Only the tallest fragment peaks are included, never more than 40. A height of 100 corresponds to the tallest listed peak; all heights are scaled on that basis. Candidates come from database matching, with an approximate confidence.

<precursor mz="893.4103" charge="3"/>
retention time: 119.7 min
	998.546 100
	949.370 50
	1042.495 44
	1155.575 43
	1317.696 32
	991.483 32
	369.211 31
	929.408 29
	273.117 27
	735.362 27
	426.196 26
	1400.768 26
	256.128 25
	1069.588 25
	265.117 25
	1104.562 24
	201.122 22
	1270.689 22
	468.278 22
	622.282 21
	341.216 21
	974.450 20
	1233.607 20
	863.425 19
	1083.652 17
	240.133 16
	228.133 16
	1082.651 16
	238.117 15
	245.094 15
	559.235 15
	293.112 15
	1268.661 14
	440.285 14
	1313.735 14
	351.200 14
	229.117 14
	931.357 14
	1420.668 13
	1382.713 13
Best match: PM(+15.99)LC(+57.02)GGTSEPAAADAEIQQLC(+57.02)DTVK, probable, 90%
Mods: oxidation on M2, carbamidomethylation on C4 and carbamidomethylation on C21; Chemical formula: C109H180N30O42S3; Calculated mass: 2677.2034 Da; Precursor error: +2.1 ppm; Share of listed intensity explained: 29%; Backbone bonds with an ion: 8 of 24
Fragment ions:
622.282 → y5
735.362 → y6
863.425 → y7
991.483 → y8
1104.562 → y9
1233.607 → y10
245.094 → b2
949.370 → b9
974.450 → y8-NH3
931.357 → b9-H2O
240.133 → PAA internal
426.196 → PAAAD internal
Probable co-eluting peptide: SANLSGSSPNLAALTALAK/2 at m/z 893.49, with b3 273.117, y11 1082.651, y14 1313.735, y15 1400.768

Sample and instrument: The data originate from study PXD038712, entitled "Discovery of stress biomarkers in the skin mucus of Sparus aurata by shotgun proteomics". organism=Sparus aurata. Recorded for this sample: material: skin mucus; treatment: hypoxia. Proteins were subjected to digestion with trypsin. The spectra were recorded on Q Exactive.